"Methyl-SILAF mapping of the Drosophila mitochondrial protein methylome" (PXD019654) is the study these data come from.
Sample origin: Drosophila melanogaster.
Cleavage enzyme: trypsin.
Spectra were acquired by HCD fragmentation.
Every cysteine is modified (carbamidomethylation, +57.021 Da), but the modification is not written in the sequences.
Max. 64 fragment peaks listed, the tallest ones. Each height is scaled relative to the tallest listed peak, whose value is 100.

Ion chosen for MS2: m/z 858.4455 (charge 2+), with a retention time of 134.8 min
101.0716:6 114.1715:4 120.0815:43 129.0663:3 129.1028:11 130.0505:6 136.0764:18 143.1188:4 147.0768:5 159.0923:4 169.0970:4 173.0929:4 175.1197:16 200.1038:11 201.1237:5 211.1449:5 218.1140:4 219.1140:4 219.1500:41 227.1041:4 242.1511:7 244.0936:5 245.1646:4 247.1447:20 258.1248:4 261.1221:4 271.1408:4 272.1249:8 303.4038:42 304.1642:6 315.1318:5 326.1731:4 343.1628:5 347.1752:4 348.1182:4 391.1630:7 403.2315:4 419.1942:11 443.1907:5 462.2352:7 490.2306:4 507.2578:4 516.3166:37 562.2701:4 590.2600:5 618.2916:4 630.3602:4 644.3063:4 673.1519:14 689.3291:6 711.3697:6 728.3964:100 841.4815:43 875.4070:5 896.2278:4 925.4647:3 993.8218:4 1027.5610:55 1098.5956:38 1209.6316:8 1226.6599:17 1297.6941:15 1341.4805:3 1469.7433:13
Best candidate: FVGDAQAWIPDLVER, 99%
Modified residues: none
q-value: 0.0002
Observed mass: 1714.876 Da
Cleavage: one end was not made by the enzyme
Order not shown by the fragments: F1-V2, P10-D11, V13-E14
Ions assigned: 175.1197 y1, 403.2315 y3, 516.3166 y4, 728.3964 y6, 841.4815 y7, 1027.5610 y8, 1098.5956 y9, 1226.6599 y10, 1297.6941 y11, 1469.7433 y13, 247.1447 b2, 304.1642 b3, 419.1942 b4, 490.2306 b5, 618.2916 b6, 689.3291 b7, 875.4070 b8, 711.3697 y6-NH3, 1209.6316 y10-NH3, 219.1500 a2, 462.2352 a5, 200.1038 int AQ, 211.1449 int IP, 244.0936 int GDA, 258.1248 int AW, 271.1408 int AQA, 272.1249 int VGD, 315.1318 int DAQ, 326.1731 int IPD, 343.1628 int VGDA, 101.0716 immonium Q, 120.0815 immonium F, 159.0923 immonium W